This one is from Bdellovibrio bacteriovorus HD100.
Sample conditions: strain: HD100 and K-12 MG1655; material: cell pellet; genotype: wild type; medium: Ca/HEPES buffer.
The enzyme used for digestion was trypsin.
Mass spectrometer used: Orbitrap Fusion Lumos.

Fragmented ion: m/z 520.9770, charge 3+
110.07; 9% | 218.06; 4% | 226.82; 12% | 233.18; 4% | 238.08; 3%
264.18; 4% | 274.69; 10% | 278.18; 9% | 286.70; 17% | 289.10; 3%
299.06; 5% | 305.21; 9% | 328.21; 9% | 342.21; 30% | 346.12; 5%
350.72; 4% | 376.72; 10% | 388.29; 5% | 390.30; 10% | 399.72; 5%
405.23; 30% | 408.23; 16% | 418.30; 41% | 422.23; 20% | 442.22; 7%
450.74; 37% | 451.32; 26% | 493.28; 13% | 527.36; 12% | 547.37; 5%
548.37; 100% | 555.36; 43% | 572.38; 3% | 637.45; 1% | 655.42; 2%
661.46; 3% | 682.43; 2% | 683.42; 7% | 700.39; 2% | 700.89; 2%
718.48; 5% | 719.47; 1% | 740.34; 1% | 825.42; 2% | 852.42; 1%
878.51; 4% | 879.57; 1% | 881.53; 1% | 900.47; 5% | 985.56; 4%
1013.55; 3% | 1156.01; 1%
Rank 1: (tmtpro)-LHQC(cam)GLPK(tmtpro) (very strong)
Mods: a TMTpro tag on the N-terminus, carbamidomethylation on C4 and a TMTpro tag on K8 | Molecular formula: C57[13C]14H119N15[15N]4O17S | Theoretical neutral mass: 1559.9103 Da | Precursor mass error: -0.7 ppm | Source protein: DNA-directed RNA polymerase subunit beta' (rpoC, Q6MJ10) | Taxon: Bdellovibrio bacteriovorus | Order taken from the database: none
Matched peaks: y1 451.32, y2 548.37, y2^2 274.69, y3 661.46, y4 718.48, y5 878.51, b1 418.30, b2 555.36, b2^2 278.18, b3 683.42, b3^2 342.21, b4^2 422.23, b5 900.47, b5^2 450.74, b6 1013.55, b5-NH3^2 442.22, a1 390.30, a2 527.36, a3 655.42, a6 985.56, C(cam)G internal 218.06, QC(cam) internal 289.10, QC(cam)G internal 346.12, Imm-H 110.07, cleaved tag 305.21